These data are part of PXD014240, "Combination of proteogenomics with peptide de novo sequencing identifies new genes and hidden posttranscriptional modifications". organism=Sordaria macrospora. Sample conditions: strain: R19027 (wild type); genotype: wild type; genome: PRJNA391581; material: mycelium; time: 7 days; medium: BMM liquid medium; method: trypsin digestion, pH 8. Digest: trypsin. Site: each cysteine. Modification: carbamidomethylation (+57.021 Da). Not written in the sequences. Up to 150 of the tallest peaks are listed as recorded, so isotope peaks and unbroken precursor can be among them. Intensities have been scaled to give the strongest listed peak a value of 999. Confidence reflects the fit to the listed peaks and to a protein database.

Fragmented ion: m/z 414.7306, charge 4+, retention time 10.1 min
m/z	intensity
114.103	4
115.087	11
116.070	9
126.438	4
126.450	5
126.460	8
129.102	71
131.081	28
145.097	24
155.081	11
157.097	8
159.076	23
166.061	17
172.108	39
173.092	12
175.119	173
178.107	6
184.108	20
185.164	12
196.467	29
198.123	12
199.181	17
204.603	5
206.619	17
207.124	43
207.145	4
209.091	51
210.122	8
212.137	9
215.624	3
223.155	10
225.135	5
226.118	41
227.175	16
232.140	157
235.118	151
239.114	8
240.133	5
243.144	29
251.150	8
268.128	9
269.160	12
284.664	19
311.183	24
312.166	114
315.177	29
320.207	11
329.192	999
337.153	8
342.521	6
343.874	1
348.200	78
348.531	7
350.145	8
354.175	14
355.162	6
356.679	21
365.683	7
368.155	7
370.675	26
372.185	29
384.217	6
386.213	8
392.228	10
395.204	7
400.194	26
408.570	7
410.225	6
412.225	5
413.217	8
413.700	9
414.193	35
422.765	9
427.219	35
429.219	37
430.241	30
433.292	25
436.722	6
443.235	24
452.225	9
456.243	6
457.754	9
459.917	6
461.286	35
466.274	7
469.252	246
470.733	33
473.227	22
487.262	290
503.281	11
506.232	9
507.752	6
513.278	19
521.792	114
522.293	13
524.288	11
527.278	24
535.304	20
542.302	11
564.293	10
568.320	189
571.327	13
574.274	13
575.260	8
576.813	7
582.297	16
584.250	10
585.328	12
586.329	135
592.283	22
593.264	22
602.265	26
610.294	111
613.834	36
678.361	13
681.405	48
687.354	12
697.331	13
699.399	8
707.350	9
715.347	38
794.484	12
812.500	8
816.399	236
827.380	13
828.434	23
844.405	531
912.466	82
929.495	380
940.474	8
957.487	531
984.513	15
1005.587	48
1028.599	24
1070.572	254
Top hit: NKETHPHIIVGTPGR (98%)
Modifications: none; Elemental formula: C72H118N24O21; Monoisotopic mass: 1654.8903 Da; Error: +1.8 ppm; Intensity explained: 78%; Bonds covered: 13 of 14; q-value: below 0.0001; Source protein: ATP-dependent RNA helicase SUB2 (SMACR_05233, A0A8S8ZT97); Residues whose order the peaks leave open: N1-K2
Explained peaks:
* 129.102 = internal-VG-CO
* 131.081 = internal-GT-CO
* 155.081 = internal-PG
* 157.097 = internal-VG
* 159.076 = internal-GT
* 175.119 = y1
* 199.181 = internal-II-CO
* 206.619 = y4-H2O++
* 207.124 = internal-HP-CO
* 215.624 = y4++
* 223.155 = internal-HI-CO
* 225.135 = b2-H2O
* 226.118 = b2-NH3
* 227.175 = internal-II
* 232.140 = y2
* 235.118 = internal-HP
* 239.114 = internal-TH
* 243.144 = b2
* 251.150 = internal-HI
* 284.664 = y6-H2O++
* 311.183 = y3-H2O
* 312.166 = y3-NH3
* 329.192 = y3
* 348.200 = internal-PHI
* 350.145 = internal-ETH-H2O
* 354.175 = b6++
* 355.162 = b3-NH3
* 368.155 = internal-ETH
* 372.185 = b3
* 410.225 = parent-H2O++++
* 412.225 = y4-H2O
* 430.241 = y4
* 443.235 = b12+++
* 461.286 = internal-PHII
* 466.274 = y9-H2O++
* 469.252 = y5-H2O
* 470.733 = b8-NH3++
* 473.227 = b4
* 487.262 = y5
* 527.278 = b9-NH3++
* 568.320 = y6-H2O
* 576.813 = b10-NH3++
* 582.297 = a5
* 585.328 = b10++
* 586.329 = y6
* 592.283 = b5-H2O
* 593.264 = b5-NH3
* 610.294 = b5
* 613.834 = b11++
* 681.405 = y7-H2O
* 707.350 = b6
* 794.484 = y8-H2O
* 812.500 = y8
* 827.380 = b7-NH3
* 844.405 = b7
* 929.495 = a8
* 940.474 = b8-NH3
* 957.487 = b8
* 1028.599 = y10-H2O
* 1070.572 = b9